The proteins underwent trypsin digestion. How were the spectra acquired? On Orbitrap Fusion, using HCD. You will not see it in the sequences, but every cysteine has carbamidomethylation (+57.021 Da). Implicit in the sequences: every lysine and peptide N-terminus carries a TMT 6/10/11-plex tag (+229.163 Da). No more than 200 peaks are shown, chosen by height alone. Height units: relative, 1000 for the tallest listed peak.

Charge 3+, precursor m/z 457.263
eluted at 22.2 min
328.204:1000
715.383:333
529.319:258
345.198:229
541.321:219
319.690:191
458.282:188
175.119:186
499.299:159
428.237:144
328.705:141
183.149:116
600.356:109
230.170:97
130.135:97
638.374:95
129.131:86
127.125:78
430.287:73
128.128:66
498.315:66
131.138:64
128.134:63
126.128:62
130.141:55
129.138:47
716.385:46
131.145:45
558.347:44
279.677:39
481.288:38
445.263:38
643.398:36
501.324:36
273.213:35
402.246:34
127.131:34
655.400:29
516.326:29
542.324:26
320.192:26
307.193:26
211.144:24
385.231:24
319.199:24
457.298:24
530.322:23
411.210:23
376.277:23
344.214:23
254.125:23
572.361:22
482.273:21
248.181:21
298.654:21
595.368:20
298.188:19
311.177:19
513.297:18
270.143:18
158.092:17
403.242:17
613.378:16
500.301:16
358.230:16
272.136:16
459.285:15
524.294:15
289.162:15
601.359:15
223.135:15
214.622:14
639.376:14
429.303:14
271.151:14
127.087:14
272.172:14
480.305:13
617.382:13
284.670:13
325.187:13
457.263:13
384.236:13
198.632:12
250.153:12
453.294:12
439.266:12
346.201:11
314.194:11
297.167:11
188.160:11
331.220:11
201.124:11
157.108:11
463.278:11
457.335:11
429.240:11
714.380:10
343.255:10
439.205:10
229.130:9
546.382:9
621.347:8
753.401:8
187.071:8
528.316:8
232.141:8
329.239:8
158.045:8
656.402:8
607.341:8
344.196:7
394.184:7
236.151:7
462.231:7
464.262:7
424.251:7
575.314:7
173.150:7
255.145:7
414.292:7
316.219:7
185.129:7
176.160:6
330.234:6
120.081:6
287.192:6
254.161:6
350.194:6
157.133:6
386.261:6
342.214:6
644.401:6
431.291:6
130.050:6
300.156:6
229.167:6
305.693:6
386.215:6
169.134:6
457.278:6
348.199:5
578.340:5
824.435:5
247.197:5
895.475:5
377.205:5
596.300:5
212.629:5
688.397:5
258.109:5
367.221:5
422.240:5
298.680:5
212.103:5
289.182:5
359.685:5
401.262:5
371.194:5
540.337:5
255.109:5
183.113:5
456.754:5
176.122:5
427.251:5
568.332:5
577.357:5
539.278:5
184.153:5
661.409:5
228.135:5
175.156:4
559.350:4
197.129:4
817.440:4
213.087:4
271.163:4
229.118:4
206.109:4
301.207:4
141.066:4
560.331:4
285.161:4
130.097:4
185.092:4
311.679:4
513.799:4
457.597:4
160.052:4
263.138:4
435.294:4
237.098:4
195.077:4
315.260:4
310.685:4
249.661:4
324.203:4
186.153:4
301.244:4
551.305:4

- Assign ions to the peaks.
  175.119 y(1) +R, 331.220 y(2) +R, 445.263 y(3) +N, 223.135 y(3)++, 558.347 y(4) +L, 279.677 y(4)++, 655.400 y(5) +P, 328.204 y(5)++, 513.297 y(9)++, 345.198 b(1) +D, 529.319 b(3) +LA, 600.356 b(4) +A, 715.383 b(5) +D, 157.108 y(1)-H2O, 158.092 y(1)-NH3, 314.194 y(2)-NH3, 427.251 y(3)-H2O, 428.237 y(3)-NH3, 214.622 y(3)-NH3++, 540.337 y(4)-H2O, 541.321 y(4)-NH3, 271.163 y(4)-NH3++, 638.374 y(5)-NH3, 319.690 y(5)-NH3++, 753.401 y(6)-NH3, 377.205 y(6)-NH3++, 824.435 y(7)-NH3, 895.475 y(8)-NH3, 430.287 a(2), 501.324 a(3), 572.361 a(4), 457.263 precursor+++, 157.133 internal-LA-CO, 183.149 internal-PL-CO, 185.092 internal-DP-CO, 185.129 internal-LA, 187.071 internal-AD, 211.144 internal-PL, 213.087 internal-DP, 228.135 internal-LN, 258.109 internal-AAD, 271.151 internal-NR, 325.187 internal-PLN, 371.194 internal-LAAD, 384.236 internal-LNR, 481.288 internal-PLNR, 230.170 intact tag, 126.128 reporter, 127.125 reporter, 127.131 reporter, 128.128 reporter, 128.134 reporter, 129.131 reporter, 129.138 reporter, 130.135 reporter, 130.141 reporter, 131.138 reporter, 131.145 reporter, 176.122 y(1) isotope, 184.153 internal-PL-CO isotope, 320.192 y(5)-NH3++ isotope, 328.705 y(5)++ isotope, 346.201 b(1) isotope, 429.240 y(3)-NH3 isotope, 431.291 a(2) isotope, 513.799 y(9)++ isotope, 530.322 b(3) isotope, 542.324 y(4)-NH3 isotope, 559.350 y(4) isotope, 601.359 b(4) isotope, 639.376 y(5)-NH3 isotope, 656.402 y(5) isotope, 716.385 b(5) isotope

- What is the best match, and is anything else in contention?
  DLAADPLNRR
How sure: firm
Other candidates: none

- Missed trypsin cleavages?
  The count is 1, after R9.